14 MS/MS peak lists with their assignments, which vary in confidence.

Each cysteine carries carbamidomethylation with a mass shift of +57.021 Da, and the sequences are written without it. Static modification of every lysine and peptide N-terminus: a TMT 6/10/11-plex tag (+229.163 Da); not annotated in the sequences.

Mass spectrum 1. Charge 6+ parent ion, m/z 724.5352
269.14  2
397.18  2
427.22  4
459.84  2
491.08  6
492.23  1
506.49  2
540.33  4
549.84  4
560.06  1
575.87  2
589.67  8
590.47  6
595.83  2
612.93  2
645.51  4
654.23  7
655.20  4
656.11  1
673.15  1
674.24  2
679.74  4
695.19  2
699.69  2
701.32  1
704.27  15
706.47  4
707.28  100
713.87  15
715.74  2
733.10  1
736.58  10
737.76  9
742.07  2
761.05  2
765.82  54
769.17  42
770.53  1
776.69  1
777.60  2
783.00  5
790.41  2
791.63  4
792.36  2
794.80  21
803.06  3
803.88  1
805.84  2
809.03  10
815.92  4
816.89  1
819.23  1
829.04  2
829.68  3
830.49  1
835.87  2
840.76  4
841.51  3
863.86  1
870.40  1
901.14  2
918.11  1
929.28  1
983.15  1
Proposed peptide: not identified
Measured neutral mass: 4341.168 Da

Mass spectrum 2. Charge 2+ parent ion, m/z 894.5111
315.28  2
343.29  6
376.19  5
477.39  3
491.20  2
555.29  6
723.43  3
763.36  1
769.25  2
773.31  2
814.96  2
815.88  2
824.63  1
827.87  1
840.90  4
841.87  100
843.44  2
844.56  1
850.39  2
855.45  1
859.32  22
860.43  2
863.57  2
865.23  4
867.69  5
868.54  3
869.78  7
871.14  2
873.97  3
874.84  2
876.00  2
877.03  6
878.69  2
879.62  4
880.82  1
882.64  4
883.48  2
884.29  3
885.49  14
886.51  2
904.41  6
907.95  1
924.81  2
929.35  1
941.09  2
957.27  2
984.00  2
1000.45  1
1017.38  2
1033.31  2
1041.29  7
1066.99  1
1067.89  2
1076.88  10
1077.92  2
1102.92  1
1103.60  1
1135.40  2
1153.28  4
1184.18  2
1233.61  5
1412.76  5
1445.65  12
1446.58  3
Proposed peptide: IPDLTDVNSIDK [good, 85%]
Mass error: -0.3 ppm; Protein's organism: Mus musculus; Measured neutral mass: 1787.008 Da; Order taken from the database: P2-D3, L4-T5, V7-D11
Identified fragments:
315.28  2 (unassigned)
343.29  6 (b(1))
376.19  5 (y(1))
477.39  3 (unassigned)
491.20  2 (unassigned)
555.29  6 (b(3))
723.43  3 (y(11) 2+)
763.36  1 (unassigned)
769.25  2 (b(5))
773.31  2 (unassigned)
814.96  2 (unassigned)
815.88  2 (unassigned)
824.63  1 (unassigned)
827.87  1 (unassigned)
840.90  4 (unassigned)
841.87  100 (unassigned)
843.44  2 (unassigned)
844.56  1 (unassigned)
850.39  2 (unassigned)
855.45  1 (unassigned)
859.32  22 (unassigned)
860.43  2 (unassigned)
863.57  2 (unassigned)
865.23  4 (unassigned)
867.69  5 (unassigned)
868.54  3 (unassigned)
869.78  7 (unassigned)
871.14  2 (unassigned)
873.97  3 (unassigned)
874.84  2 (unassigned)
876.00  2 (unassigned)
877.03  6 (unassigned)
878.69  2 (unassigned)
879.62  4 (unassigned)
880.82  1 (unassigned)
882.64  4 (unassigned)
883.48  2 (unassigned)
884.29  3 (b(6))
885.49  14 (precursor-H2O 2+)
886.51  2 (unassigned)
904.41  6 (y(6))
907.95  1 (unassigned)
924.81  2 (unassigned)
929.35  1 (unassigned)
941.09  2 (unassigned)
957.27  2 (unassigned)
984.00  2 (unassigned)
1000.45  1 (unassigned)
1017.38  2 (unassigned)
1033.31  2 (unassigned)
1041.29  7 (unassigned)
1066.99  1 (unassigned)
1067.89  2 (unassigned)
1076.88  10 (unassigned)
1077.92  2 (unassigned)
1102.92  1 (unassigned)
1103.60  1 (unassigned)
1135.40  2 (unassigned)
1153.28  4 (unassigned)
1184.18  2 (unassigned)
1233.61  5 (y(9))
1412.76  5 (b(11))
1445.65  12 (y(11))
1446.58  3 (y(11) iso1)

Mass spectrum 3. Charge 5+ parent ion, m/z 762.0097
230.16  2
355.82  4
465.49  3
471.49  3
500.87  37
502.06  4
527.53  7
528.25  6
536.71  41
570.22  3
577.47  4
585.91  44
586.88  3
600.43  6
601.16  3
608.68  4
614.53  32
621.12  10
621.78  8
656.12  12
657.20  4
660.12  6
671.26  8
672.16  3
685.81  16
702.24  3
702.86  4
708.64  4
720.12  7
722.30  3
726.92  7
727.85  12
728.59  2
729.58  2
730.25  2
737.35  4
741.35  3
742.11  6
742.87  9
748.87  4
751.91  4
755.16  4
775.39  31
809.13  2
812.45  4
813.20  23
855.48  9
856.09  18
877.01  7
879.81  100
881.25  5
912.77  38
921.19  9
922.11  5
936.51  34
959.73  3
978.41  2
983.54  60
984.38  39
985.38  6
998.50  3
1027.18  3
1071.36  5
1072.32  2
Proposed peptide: LNLSASNAAVAELKPDCCIDDVIHHEVK [good, 90%]
Mass error: +0.3 ppm; Protein's organism: Mus musculus; Measured neutral mass: 3805.012 Da; Order taken from the database: L1-A5, S6-A8, P15-H24, H25-K28
Identified fragments:
230.16  2 (unassigned)
355.82  4 (unassigned)
465.49  3 (unassigned)
471.49  3 (unassigned)
500.87  37 (b(8) 2+)
502.06  4 (unassigned)
527.53  7 (unassigned)
528.25  6 (unassigned)
536.71  41 (unassigned)
570.22  3 (unassigned)
577.47  4 (unassigned)
585.91  44 (b(10) 2+)
586.88  3 (unassigned)
600.43  6 (unassigned)
601.16  3 (unassigned)
608.68  4 (unassigned)
614.53  32 (unassigned)
621.12  10 (unassigned)
621.78  8 (unassigned)
656.12  12 (y(14) 3+)
657.20  4 (unassigned)
660.12  6 (unassigned)
671.26  8 (unassigned)
672.16  3 (unassigned)
685.81  16 (b(12) 2+)
702.24  3 (unassigned)
702.86  4 (unassigned)
708.64  4 (unassigned)
720.12  7 (unassigned)
722.30  3 (unassigned)
726.92  7 (unassigned)
727.85  12 (unassigned)
728.59  2 (b(5))
729.58  2 (unassigned)
730.25  2 (unassigned)
737.35  4 (unassigned)
741.35  3 (y(4))
742.11  6 (unassigned)
742.87  9 (unassigned)
748.87  4 (unassigned)
751.91  4 (unassigned)
755.16  4 (unassigned)
775.39  31 (y(15) 3+)
809.13  2 (unassigned)
812.45  4 (unassigned)
813.20  23 (y(16) 3+)
855.48  9 (unassigned)
856.09  18 (y(17) 3+)
877.01  7 (unassigned)
879.81  100 (y(18) 3+)
881.25  5 (unassigned)
912.77  38 (y(19) 3+)
921.19  9 (b(14) 2+)
922.11  5 (unassigned)
936.51  34 (y(20) 3+)
959.73  3 (unassigned)
978.41  2 (unassigned)
983.54  60 (y(14) 2+)
984.38  39 (unassigned)
985.38  6 (unassigned)
998.50  3 (unassigned)
1027.18  3 (unassigned)
1071.36  5 (unassigned)
1072.32  2 (unassigned)

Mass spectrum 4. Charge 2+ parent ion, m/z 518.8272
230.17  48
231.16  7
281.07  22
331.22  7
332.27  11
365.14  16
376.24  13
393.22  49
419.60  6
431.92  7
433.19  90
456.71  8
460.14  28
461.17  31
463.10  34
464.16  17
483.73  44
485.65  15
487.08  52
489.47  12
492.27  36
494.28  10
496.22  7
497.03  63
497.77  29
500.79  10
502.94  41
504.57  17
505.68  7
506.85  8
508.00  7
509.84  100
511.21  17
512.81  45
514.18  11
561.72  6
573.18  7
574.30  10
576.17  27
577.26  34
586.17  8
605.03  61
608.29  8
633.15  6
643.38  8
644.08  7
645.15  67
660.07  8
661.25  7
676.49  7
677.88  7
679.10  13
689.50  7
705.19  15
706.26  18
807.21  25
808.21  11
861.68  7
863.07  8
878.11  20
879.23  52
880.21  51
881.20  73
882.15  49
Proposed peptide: no peptide assigned
Measured neutral mass: 1035.640 Da

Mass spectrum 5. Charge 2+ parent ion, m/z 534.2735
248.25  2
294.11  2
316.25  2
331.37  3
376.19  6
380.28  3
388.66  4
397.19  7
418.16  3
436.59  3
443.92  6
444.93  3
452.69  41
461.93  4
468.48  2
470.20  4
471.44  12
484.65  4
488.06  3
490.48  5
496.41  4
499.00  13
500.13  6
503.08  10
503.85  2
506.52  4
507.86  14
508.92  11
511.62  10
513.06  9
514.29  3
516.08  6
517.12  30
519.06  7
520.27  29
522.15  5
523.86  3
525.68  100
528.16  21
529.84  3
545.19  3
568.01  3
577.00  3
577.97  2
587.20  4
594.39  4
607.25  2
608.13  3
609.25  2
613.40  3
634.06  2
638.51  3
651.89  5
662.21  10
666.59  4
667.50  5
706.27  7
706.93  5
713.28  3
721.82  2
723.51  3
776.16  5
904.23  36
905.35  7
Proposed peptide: unidentified
Measured neutral mass: 1066.532 Da

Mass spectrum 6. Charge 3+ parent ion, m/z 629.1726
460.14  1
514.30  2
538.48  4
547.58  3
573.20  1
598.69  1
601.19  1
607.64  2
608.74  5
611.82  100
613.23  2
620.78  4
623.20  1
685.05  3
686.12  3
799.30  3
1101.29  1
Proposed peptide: unidentified
Measured neutral mass: 1884.496 Da

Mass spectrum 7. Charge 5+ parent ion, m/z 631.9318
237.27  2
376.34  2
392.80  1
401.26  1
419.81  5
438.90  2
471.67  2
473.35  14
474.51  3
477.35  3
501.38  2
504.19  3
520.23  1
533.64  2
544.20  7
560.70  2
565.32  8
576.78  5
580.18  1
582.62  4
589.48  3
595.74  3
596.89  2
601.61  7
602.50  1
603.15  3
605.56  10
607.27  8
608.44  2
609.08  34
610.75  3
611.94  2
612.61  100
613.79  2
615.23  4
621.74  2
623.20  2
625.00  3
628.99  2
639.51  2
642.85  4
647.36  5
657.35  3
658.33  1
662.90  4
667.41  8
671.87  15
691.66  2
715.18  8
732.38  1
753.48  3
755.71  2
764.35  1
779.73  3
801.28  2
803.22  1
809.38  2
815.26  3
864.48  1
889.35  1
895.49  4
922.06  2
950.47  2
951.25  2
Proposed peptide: ATTDNS(ph)PSSKAEDGPAKEEPK [fair, 80%]; else ATTDNSPS(ph)SKAEDGPAKEEPK [speculative, 5%]; else ATTDNSPSS(ph)KAEDGPAKEEPK [speculative, 5%]
These differ only in where the modification sits.
Protein's organism: Mus musculus; Measured neutral mass: 3154.623 Da
Identified fragments (top candidate):
237.27  2 (unassigned)
376.34  2 (unassigned)
392.80  1 (unassigned)
401.26  1 (unassigned)
419.81  5 (unassigned)
438.90  2 (unassigned)
471.67  2 (unassigned)
473.35  14 (y(2))
474.51  3 (y(2) iso1)
477.35  3 (unassigned)
501.38  2 (unassigned)
504.19  3 (unassigned)
520.23  1 (unassigned)
533.64  2 (unassigned)
544.20  7 (unassigned)
560.70  2 (unassigned)
565.32  8 (unassigned)
576.78  5 (unassigned)
580.18  1 (unassigned)
582.62  4 (unassigned)
589.48  3 (unassigned)
595.74  3 (unassigned)
596.89  2 (unassigned)
601.61  7 (unassigned)
602.50  1 (unassigned)
603.15  3 (unassigned)
605.56  10 (unassigned)
607.27  8 (unassigned)
608.44  2 (unassigned)
609.08  34 (unassigned)
610.75  3 (unassigned)
611.94  2 (unassigned)
612.61  100 (precursor-H3PO4 5+)
613.79  2 (unassigned)
615.23  4 (unassigned)
621.74  2 (unassigned)
623.20  2 (unassigned)
625.00  3 (unassigned)
628.99  2 (unassigned)
639.51  2 (unassigned)
642.85  4 (unassigned)
647.36  5 (unassigned)
657.35  3 (unassigned)
658.33  1 (unassigned)
662.90  4 (unassigned)
667.41  8 (unassigned)
671.87  15 (unassigned)
691.66  2 (unassigned)
715.18  8 (unassigned)
732.38  1 (unassigned)
753.48  3 (unassigned)
755.71  2 (unassigned)
764.35  1 (unassigned)
779.73  3 (y(10) 2+)
801.28  2 (b(6)-H3PO4)
803.22  1 (unassigned)
809.38  2 (unassigned)
815.26  3 (unassigned)
864.48  1 (unassigned)
889.35  1 (unassigned)
895.49  4 (unassigned)
922.06  2 (unassigned)
950.47  2 (unassigned)
951.25  2 (unassigned)

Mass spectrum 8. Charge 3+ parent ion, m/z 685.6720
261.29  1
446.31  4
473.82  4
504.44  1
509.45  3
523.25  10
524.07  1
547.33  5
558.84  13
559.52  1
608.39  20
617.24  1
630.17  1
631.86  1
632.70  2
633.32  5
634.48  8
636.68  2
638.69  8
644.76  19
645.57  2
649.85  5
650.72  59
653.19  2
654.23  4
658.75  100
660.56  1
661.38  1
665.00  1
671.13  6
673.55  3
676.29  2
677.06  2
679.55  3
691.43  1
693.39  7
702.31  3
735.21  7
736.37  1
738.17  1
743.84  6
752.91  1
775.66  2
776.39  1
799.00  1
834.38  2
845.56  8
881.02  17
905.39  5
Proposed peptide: unassigned
Measured neutral mass: 2053.994 Da

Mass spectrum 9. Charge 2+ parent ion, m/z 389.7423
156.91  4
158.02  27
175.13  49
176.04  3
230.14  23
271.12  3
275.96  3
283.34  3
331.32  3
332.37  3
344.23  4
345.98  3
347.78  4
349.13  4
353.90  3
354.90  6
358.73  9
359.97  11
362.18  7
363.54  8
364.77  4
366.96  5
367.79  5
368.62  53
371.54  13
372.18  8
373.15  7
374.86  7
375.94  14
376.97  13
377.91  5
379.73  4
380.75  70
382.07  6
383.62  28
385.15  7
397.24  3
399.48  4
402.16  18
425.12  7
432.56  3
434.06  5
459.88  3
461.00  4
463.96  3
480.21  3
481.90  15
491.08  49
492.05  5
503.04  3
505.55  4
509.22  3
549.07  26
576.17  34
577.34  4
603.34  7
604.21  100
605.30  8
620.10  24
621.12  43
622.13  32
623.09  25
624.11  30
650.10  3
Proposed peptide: unidentified
Measured neutral mass: 777.470 Da

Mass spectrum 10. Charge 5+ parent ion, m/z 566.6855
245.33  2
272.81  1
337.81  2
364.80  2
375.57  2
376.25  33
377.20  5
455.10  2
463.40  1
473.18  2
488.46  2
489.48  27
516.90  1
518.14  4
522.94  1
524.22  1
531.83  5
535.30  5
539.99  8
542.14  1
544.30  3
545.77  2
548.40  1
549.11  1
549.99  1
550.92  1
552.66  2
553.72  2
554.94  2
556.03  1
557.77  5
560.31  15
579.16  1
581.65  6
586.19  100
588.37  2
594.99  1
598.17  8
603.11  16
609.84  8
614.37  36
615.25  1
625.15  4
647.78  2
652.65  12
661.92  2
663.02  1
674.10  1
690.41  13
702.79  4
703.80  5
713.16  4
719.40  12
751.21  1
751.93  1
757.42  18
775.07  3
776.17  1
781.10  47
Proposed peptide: unassigned
Measured neutral mass: 2828.391 Da

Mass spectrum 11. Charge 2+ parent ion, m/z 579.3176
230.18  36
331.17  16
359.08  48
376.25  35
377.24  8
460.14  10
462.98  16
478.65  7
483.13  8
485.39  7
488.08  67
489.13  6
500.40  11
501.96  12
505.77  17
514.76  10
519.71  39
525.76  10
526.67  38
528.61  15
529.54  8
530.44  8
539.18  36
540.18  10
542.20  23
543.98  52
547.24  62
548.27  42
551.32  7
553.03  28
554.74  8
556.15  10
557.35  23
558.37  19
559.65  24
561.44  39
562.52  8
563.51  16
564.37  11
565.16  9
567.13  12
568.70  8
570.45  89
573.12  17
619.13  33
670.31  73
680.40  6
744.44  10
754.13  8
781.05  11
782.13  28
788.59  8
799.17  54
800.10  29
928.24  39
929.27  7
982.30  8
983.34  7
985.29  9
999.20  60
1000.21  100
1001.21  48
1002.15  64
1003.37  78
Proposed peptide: not identified
Measured neutral mass: 1156.621 Da

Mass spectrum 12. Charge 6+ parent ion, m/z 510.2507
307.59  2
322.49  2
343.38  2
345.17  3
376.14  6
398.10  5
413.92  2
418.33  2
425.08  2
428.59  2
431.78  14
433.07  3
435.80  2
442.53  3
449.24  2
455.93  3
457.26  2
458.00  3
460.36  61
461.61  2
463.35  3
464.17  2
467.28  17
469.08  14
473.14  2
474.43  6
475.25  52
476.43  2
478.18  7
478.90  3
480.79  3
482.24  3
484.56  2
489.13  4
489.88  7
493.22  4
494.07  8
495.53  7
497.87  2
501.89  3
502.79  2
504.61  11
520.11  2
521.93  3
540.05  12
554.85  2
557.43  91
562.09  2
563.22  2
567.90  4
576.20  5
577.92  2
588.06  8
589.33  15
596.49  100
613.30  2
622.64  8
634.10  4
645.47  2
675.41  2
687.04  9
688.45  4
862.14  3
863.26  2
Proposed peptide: unassigned
Measured neutral mass: 3055.461 Da

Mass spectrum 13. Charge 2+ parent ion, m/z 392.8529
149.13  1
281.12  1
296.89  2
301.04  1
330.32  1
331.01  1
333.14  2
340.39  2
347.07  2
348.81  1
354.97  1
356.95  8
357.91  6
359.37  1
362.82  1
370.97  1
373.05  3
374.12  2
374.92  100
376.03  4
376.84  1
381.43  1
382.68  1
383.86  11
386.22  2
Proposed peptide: unassigned
Measured neutral mass: 783.691 Da

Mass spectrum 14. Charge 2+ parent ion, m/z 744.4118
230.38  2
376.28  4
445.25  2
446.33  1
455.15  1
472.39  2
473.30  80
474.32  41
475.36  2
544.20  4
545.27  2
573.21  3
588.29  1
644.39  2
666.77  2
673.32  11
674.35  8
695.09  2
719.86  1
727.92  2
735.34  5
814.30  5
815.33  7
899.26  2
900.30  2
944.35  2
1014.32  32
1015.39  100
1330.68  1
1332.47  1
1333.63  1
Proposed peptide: not identified
Measured neutral mass: 1486.809 Da

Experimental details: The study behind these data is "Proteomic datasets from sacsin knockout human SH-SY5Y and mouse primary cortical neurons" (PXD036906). Sample source (organism): Mus musculus. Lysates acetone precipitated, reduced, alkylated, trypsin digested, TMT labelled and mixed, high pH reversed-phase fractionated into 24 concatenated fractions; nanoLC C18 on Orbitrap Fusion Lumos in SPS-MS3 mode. Digestion was done with trypsin. Peptide fragmentation: CID. Fragments were measured at unit resolution, so match them within 0.5 m/z.